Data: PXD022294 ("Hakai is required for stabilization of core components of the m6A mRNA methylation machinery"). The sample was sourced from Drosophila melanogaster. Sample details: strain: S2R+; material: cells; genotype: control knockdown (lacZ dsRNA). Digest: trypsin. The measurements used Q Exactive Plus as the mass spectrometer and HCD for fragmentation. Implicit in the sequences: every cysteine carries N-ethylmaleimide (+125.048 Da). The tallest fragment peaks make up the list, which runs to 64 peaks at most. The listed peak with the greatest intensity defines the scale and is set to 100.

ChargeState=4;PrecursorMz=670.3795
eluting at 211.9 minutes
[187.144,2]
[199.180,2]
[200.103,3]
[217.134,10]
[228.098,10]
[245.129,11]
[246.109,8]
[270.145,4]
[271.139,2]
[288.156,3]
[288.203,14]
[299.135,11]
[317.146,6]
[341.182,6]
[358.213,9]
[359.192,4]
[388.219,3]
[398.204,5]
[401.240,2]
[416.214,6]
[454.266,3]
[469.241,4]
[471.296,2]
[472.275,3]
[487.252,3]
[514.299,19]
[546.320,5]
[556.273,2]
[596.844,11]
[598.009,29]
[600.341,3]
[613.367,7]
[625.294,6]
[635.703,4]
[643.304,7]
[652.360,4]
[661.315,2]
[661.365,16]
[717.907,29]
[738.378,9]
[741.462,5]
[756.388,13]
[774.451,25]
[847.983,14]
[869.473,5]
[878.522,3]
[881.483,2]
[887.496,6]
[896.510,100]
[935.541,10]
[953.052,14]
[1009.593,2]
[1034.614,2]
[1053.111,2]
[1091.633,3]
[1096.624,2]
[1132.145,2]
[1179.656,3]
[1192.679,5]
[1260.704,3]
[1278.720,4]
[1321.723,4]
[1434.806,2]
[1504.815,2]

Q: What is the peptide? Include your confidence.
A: SGTAVASSILPFLLETGVGHKVPEIR
Posterior probability: 99%

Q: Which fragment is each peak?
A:
896.51  y16^2+
717.91  y13^2+
598.01  y16^3+
774.45  y14^2+
514.30  y4
661.37  y12^2+
288.20  y2
953.05  y17^2+
847.98  y15^2+
756.39  b9-H2O
299.14  b4-H2O
245.13  internal PF
596.84  y11^2+
228.10  b3-H2O
217.13  internal PF-CO
935.54  y8
358.21  internal LPF
246.11  b3
643.30  b8-H2O
613.37  y5
317.15  b4
416.21  b5
869.47  b10-H2O
741.46  y6
546.32  y10^2+
398.20  b5-H2O
1192.68  y11
270.15  internal SSI-H2O
469.24  b6-H2O
652.36  y12-H2O^2+
1321.72  y12
359.19  internal ASSI
635.70  y17^3+
1091.63  y10
487.25  b6
288.16  internal SSI
388.22  a5
878.52  y7
454.27  internal KVPE
600.34  internal PFLLE
556.27  b7-H2O
1096.62  y20^2+
471.30  internal ILPF
1009.59  y18^2+
1034.61  y9
1132.15  y21^2+
1053.11  y19^2+
661.32  b8
1434.81  y13
401.24  internal SSIL

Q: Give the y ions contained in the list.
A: y2, y4, y5, y6, y7, y8, y9, y10, y11, y12, y13, y14, y15, y16, y17, y18, y19, y20 and y21.